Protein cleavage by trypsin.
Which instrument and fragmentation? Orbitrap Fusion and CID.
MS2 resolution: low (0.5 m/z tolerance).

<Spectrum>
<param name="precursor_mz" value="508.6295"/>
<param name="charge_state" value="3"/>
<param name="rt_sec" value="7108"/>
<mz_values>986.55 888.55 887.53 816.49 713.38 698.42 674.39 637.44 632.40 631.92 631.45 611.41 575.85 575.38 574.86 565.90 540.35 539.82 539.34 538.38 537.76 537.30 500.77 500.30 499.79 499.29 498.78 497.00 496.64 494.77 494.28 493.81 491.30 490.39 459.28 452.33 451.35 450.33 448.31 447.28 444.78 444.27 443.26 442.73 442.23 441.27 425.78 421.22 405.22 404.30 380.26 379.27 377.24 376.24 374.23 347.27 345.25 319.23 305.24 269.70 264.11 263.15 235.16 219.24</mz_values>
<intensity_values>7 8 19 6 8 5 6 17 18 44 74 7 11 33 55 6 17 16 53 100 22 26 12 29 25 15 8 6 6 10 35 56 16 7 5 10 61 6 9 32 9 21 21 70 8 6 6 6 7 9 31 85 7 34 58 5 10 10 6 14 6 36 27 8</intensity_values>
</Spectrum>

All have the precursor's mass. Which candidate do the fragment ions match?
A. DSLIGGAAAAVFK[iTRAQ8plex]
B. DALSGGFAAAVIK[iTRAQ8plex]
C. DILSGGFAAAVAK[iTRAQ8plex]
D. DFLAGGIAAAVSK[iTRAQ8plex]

The answer is D.

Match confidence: 0.99
Peak labels: 235.16 (a2), 263.15 (b2), 269.70 (y2++), 319.23 (y3++), 376.24 (b3), 377.24 (b3 isotope), 425.78 (y6++), 447.28 (b4), 448.31 (b4 isotope), 451.35 (y1), 452.33 (y1 isotope), 493.81 (b11++), 537.30 (b12++), 538.38 (y2), 539.82 (y9++), 565.90 (y10-H2O++), 574.86 (y10++), 631.45 (y11++), 637.44 (y3), 674.39 (b7), 816.49 (b9), 887.53 (b10), 888.55 (b10 isotope), 986.55 (b11)